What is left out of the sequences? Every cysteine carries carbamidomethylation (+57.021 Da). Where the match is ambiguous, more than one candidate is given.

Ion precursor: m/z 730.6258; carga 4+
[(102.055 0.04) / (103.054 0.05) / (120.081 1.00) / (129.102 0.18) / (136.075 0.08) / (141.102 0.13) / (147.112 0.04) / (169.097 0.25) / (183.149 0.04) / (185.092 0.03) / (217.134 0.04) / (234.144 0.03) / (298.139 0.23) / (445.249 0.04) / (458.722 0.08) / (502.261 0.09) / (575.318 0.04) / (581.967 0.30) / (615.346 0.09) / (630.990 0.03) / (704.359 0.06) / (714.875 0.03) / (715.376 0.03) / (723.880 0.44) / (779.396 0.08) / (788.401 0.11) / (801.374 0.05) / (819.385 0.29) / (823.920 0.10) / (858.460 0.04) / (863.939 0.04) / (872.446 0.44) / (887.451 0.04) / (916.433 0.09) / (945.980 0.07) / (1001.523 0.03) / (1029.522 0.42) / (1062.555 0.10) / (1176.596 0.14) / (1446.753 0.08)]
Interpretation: KGELFEDPLFPAEPSSLGFKDLGPNSK
Probability: 99%
Competing matches: none
PTMs: none | Explained intensity: 93% | Bond coverage: 15 of 26 | Protein match: Calpain-11 (CAPN11, Q9UMQ6) | Species: Homo sapiens | Precursor neutral mass: 2918.474 Da
Labelled peaks: 120.081: imm F, 723.880: y14²⁺, 872.446: y17²⁺, 1029.522: b9, 581.967: y17³⁺, 819.385: b7, 169.097: b2-NH3, 298.139: b3-NH3, 129.102: y1-H2O, 1176.596: b10, 788.401: y15²⁺, 823.920: y16²⁺, 1062.555: y10, 615.346: y6, 916.433: b8, 502.261: y5, 1446.753: y14, 779.396: y15-H2O²⁺, 458.722: b8²⁺, 945.980: y18²⁺, 704.359: b6, 801.374: b7-H2O, 147.112: y1, 863.939: y17-NH3²⁺, 858.460: y8, 102.055: imm E, 575.318: b5, 234.144: y2, 715.376: y14-H2O²⁺ isotope, 630.990: y18³⁺, 185.092: int(PS), 1001.523: a9, 714.875: y14-H2O²⁺

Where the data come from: This sample is of Homo sapiens origin. Recorded for this sample: material: ejaculated spermatozoa. Digestion protease: trypsin. Fragmented by HCD.